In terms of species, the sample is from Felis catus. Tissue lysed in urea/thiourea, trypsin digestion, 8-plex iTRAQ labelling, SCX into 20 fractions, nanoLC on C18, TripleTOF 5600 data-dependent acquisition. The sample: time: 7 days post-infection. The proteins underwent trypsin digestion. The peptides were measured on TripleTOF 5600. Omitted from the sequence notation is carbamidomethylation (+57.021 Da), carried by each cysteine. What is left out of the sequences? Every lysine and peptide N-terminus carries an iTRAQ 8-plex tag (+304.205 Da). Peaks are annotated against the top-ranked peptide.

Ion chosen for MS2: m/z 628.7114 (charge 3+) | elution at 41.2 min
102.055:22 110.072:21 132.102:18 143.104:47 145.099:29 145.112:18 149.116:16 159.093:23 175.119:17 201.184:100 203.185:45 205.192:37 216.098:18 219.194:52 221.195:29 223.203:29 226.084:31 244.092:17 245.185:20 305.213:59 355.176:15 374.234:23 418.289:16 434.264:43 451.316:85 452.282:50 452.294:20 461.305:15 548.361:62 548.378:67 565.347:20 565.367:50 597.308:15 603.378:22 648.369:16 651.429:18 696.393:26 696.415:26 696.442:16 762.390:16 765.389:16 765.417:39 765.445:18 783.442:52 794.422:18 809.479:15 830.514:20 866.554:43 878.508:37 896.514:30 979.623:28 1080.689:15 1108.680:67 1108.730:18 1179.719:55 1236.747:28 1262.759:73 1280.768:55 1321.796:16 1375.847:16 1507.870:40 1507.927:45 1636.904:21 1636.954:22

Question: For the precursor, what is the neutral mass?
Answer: Mass (neutral) 1883.112 Da, computed as (m/z − 1.00728) × 3.

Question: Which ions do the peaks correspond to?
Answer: 451.316 y1, 548.378 y2, 452.282 b1, 565.367 b2, 696.415 b3, 783.442 b4, 896.514 b5, 765.417 b4-H2O, 878.508 b5-H2O, 305.213 whole tag

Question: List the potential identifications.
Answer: FLMSLVNQVPK 99%

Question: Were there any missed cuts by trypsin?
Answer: No, none.

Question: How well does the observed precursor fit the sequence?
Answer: m/z calculated: 628.7127. Resulting error: -2.1 ppm.